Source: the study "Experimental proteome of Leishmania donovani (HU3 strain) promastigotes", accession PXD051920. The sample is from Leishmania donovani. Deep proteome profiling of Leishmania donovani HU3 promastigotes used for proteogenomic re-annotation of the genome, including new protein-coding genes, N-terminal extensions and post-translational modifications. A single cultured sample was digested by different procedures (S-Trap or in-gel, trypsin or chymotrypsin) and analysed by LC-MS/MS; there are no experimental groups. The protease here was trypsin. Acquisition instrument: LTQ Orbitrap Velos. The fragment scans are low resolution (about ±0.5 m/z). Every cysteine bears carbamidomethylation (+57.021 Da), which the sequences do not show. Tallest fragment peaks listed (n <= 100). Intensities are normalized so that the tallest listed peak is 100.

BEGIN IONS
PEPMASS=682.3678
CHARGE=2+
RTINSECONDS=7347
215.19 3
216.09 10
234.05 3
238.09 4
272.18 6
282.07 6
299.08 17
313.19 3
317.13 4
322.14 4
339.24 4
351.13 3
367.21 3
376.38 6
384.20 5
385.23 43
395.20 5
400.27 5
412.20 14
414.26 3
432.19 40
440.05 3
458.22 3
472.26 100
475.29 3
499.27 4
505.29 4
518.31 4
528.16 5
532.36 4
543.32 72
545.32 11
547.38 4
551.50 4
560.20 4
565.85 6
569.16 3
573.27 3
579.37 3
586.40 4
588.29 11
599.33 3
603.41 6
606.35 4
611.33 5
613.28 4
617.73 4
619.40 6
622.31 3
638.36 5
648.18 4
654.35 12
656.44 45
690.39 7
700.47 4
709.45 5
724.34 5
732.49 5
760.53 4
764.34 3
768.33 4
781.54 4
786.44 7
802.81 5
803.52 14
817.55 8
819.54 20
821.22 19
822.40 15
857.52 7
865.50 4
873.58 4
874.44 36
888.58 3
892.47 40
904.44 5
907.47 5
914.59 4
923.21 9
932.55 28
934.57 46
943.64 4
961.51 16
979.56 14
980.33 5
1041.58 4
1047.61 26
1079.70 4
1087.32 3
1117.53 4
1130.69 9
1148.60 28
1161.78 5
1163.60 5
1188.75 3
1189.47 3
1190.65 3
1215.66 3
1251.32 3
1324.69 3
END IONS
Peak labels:
b2 216.09
b3-H2O 299.08
b3 317.13
y3 385.23
b4-H2O 412.20
y4 472.26
b5-NH3 528.16
y5 543.32
b5 545.32
y6 656.44
b6-H2O 690.39
b7-H2O 803.52
y7 819.54
b8-H2O 874.44
b8 892.47
y8 934.57
b9-H2O 961.51
b9 979.56
y9 1047.61
y10-H2O 1130.69
y10 1148.60
Match: SQTLDYIASPLR
Confidence in the match: 0.99
Runners-up: n/a
Elemental formula: C60H98N16O20
Theoretical neutral mass: 1362.7143 Da
Precursor error: +4.9 ppm
Neutral mass: 1362.721 Da